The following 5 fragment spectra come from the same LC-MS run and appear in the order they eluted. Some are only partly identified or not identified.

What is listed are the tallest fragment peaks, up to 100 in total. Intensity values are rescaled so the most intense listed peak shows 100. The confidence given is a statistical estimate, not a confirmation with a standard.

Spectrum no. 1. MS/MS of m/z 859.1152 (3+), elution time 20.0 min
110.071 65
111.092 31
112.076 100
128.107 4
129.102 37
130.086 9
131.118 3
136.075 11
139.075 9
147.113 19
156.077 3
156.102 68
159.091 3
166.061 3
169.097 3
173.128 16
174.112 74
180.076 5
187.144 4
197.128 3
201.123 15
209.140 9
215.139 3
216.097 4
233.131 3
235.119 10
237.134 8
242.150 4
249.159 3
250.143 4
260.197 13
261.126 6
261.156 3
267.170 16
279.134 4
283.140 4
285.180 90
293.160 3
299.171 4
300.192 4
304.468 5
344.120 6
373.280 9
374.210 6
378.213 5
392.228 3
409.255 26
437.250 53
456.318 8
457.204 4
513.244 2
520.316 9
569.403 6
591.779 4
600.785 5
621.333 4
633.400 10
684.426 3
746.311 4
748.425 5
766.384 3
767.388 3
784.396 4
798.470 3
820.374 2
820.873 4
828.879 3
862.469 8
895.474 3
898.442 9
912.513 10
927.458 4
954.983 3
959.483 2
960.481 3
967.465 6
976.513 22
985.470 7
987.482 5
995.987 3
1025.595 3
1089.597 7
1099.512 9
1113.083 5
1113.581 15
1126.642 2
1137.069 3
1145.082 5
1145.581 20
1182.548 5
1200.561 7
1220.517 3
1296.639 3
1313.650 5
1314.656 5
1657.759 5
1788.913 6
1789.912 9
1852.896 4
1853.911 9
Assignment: ASKSIVHPSYNSNTLNNDIM(ox)LIK
Confidence: 90%
Labelled peaks: 110.071 -> imm(H) | 129.102 -> y1-18 | 130.086 -> y1-17 | 136.075 -> imm(Y) | 147.113 -> y1 | 187.144 -> y3(2+) | 260.197 -> y2 | 373.280 -> y3 | 456.318 -> y4-64 | 520.316 -> y4 | 569.403 -> y5-64 | 633.400 -> y5 | 684.426 -> y6-64 | 748.425 -> y6 | 798.470 -> y7-64 | 862.469 -> y7 | 912.513 -> y8-64 | 959.483 -> y8-17 | 960.481 -> y8-17 iso1 | 976.513 -> y8 | 1025.595 -> y9-64 | 1089.597 -> y9 | 1113.083 -> y20-64(2+) | 1126.642 -> y10-64 | 1145.082 -> y20(2+) | 1788.913 -> y16-64 | 1789.912 -> y16-64 iso1 | 1852.896 -> y16 | 1853.911 -> y16 iso1

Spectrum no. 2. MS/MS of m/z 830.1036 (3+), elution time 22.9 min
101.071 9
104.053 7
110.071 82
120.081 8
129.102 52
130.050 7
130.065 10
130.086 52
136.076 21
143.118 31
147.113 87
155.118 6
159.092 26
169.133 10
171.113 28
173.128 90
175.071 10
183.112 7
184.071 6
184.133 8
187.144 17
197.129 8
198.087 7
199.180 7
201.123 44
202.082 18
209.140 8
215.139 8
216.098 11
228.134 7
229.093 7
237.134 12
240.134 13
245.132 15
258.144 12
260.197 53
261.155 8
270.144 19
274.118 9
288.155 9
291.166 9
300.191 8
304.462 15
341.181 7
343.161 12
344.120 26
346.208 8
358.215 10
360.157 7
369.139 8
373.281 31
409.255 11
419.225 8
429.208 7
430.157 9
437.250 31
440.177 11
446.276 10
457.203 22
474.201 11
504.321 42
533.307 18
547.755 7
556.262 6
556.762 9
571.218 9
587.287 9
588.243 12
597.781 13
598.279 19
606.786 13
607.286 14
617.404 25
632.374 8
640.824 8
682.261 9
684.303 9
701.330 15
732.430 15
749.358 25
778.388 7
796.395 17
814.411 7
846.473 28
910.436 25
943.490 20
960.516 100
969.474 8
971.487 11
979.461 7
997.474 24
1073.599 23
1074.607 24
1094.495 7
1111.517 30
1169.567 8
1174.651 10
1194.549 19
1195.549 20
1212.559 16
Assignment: SKSIVHPSYNSNTLNNDIMLIK
Confidence: 90%
Labelled peaks: 104.053 -> imm(M) | 110.071 -> imm(H) | 129.102 -> y1-18 | 130.086 -> y1-17 | 136.076 -> imm(Y) | 147.113 -> y1 | 187.144 -> y3(2+) | 260.197 -> y2 | 300.191 -> int(SIV) | 343.161 -> int(NDI) | 344.120 -> int(NND) | 358.215 -> int(IML) | 360.157 -> int(DIM) | 373.281 -> y3 | 437.250 -> int(SIVH) | 457.203 -> int(LNND) | 474.201 -> int(NDIM) | 504.321 -> y4 | 617.404 -> y5 | 732.430 -> y6 | 846.473 -> y7 | 943.490 -> y8-17 | 960.516 -> y8 | 1073.599 -> y9 | 1074.607 -> y9 iso1 | 1174.651 -> y10

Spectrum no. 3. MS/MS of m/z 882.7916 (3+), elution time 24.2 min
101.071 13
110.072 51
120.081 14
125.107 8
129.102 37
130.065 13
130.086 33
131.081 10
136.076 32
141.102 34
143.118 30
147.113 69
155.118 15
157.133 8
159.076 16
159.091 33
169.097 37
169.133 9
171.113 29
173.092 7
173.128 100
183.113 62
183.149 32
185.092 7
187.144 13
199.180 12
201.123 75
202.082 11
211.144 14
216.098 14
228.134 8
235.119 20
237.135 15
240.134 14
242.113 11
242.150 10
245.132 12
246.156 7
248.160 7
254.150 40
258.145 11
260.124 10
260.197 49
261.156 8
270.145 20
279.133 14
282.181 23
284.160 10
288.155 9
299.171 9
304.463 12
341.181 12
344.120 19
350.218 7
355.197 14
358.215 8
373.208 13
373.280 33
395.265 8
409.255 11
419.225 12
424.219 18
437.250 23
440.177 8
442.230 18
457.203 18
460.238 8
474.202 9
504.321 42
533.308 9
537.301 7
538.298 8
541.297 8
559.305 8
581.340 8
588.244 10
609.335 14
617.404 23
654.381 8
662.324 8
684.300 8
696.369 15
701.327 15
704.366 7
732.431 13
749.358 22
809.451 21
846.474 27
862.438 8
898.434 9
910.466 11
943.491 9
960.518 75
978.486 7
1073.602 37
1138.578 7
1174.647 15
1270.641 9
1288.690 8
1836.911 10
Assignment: SASKSIVHPSYNSNTLNNDIMLIK
Confidence: 99%
Labelled peaks: 110.072 -> imm(H) | 129.102 -> y1-18 | 130.086 -> y1-17 | 131.081 -> a2 | 136.076 -> imm(Y) | 147.113 -> y1 | 159.076 -> b2 | 187.144 -> y3(2+) | 260.197 -> y2 | 344.120 -> int(NND) | 350.218 -> int(IVH) | 358.215 -> int(IML) | 373.280 -> y3 | 437.250 -> int(SIVH) | 457.203 -> int(LNND) | 474.202 -> int(NDIM) | 504.321 -> y4 | 537.301 -> y9(2+) | 617.404 -> y5 | 732.431 -> y6 | 846.474 -> y7 | 943.491 -> y8-17 | 960.518 -> y8 | 978.486 -> y17-18(2+) | 1073.602 -> y9 | 1174.647 -> y10 | 1288.690 -> y11 | 1836.911 -> y16

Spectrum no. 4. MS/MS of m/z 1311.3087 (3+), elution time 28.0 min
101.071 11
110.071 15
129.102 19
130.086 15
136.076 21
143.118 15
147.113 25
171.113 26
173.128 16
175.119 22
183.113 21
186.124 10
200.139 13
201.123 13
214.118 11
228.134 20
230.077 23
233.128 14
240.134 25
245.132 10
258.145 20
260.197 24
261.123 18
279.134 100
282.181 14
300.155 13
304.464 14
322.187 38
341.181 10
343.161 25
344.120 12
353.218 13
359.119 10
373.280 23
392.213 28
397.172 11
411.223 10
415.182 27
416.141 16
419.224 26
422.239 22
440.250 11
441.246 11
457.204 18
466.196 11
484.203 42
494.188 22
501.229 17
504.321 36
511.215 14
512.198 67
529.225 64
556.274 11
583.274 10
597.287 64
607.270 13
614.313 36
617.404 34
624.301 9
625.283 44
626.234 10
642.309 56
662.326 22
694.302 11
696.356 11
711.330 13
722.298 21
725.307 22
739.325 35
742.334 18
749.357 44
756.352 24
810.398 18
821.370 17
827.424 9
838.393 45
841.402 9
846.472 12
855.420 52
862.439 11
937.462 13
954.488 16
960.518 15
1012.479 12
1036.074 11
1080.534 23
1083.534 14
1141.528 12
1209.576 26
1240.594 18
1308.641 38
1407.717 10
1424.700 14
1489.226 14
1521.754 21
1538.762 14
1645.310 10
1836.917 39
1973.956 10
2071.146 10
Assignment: LGEDNINVVEGNEQFISASKSIVHPSYNSNTLNNDI
Confidence: 90%
Labelled peaks: 101.071 -> imm(Q) | 110.071 -> imm(H) | 136.076 -> imm(Y) | 143.118 -> a2 | 171.113 -> b2 | 300.155 -> b3 | 343.161 -> y3-18 | 344.120 -> int(NND) | 359.119 -> int(EDN) | 397.172 -> b4-18 | 415.182 -> b4 | 416.141 -> int(GEDN) | 441.246 -> int(NINV) | 457.204 -> y4-18 | 501.229 -> a5 | 511.215 -> b5-18 | 512.198 -> b5-17 | 529.225 -> b5 | 614.313 -> a6 | 624.301 -> b6-18 | 625.283 -> b6-17 | 642.309 -> b6 | 739.325 -> b7-17 | 756.352 -> b7 | 827.424 -> a8 | 838.393 -> b8-17 | 855.420 -> b8 | 937.462 -> b9-17 | 954.488 -> b9 | 1083.534 -> b10 | 1521.754 -> b28(2+)

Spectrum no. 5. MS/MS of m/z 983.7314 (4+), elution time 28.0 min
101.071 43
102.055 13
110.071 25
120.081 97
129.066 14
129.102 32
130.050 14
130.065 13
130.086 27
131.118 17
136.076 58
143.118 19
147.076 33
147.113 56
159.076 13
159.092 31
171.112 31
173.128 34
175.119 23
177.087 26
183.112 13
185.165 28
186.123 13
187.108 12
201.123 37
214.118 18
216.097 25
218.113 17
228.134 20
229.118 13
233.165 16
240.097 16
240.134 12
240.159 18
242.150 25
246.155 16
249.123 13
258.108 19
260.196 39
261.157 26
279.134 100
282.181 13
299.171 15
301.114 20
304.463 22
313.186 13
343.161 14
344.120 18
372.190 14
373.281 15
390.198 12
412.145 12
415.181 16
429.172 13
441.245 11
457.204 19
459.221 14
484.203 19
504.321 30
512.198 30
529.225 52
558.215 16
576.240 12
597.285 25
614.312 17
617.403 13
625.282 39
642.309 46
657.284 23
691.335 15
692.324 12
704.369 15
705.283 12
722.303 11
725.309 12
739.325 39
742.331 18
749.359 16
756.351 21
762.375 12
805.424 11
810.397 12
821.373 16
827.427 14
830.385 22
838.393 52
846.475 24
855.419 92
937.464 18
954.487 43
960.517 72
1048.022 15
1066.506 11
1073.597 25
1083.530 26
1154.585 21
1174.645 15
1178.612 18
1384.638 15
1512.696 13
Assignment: LGEDNINVVEGNEQFISASKSIVHPSYNSNTLNNDI
Confidence: 60%
Labelled peaks: 101.071 -> imm(Q) | 102.055 -> imm(E) | 110.071 -> imm(H) | 120.081 -> imm(F) | 136.076 -> imm(Y) | 143.118 -> a2 | 171.112 -> b2 | 229.118 -> y2-18 | 301.114 -> int(EGN) | 313.186 -> int(NVV) | 343.161 -> y3-18 | 344.120 -> int(NND) | 415.181 -> b4 | 429.172 -> int(GNEQ) | 441.245 -> int(NINV) | 457.204 -> y4-18 | 512.198 -> b5-17 | 529.225 -> b5 | 614.312 -> a6 | 625.282 -> b6-17 | 642.309 -> b6 | 739.325 -> b7-17 | 756.351 -> b7 | 827.427 -> a8 | 838.393 -> b8-17 | 855.419 -> b8 | 937.464 -> b9-17 | 954.487 -> b9 | 1066.506 -> b10-17 | 1083.530 -> b10

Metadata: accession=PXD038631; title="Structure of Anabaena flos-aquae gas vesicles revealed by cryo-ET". Species: Dolichospermum flos-aquae 04-10. The sample: material: purified gas vesicles; treatment: cross-linker BS3. Protease for the digest: trypsin. Instrument and fragmentation method: Q Exactive HF, HCD.